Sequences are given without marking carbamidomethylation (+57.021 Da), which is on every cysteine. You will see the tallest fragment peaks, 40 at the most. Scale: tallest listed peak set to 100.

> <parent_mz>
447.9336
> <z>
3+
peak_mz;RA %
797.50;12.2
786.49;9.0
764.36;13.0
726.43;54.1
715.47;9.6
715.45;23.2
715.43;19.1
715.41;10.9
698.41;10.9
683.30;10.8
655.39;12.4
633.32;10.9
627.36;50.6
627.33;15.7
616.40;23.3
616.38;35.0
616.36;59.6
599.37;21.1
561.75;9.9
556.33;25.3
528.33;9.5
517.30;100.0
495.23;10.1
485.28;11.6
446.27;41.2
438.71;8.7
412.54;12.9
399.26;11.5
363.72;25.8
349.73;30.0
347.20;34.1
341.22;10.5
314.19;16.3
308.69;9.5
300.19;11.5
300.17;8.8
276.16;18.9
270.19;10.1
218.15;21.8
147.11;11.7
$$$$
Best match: RKAEAAVVAVAEK - very high
Chemical formula: C58H104N18O18 | Monoisotopic mass: 1340.7776 Da | Precursor mass error: +1.0 ppm | Bonds covered: 9 of 12 | Source protein: Selenoprotein H (SELENOH, Q8IZQ5) | Position in protein: 8-20 | Species: Homo sapiens
Ions assigned:
* 147.11 = y1
* 276.16 = y2
* 347.20 = y3
* 446.27 = y4
* 517.30 = y5
* 616.36 = y6
* 308.69 = y6^2
* 715.45 = y7
* 786.49 = y8
* 485.28 = b4
* 556.33 = b5
* 627.36 = b6
* 314.19 = b6^2
* 726.43 = b7
* 363.72 = b7^2
* 698.41 = y7-NH3
* 528.33 = a5
* 341.22 = int AAVV

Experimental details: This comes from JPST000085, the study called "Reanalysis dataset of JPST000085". The sample derives from Homo sapiens. Sample details: strain: 585A1 induced pluripotent stem cell line; material: cells. Proteins were subjected to digestion with trypsin. Data were collected on TripleTOF 5600.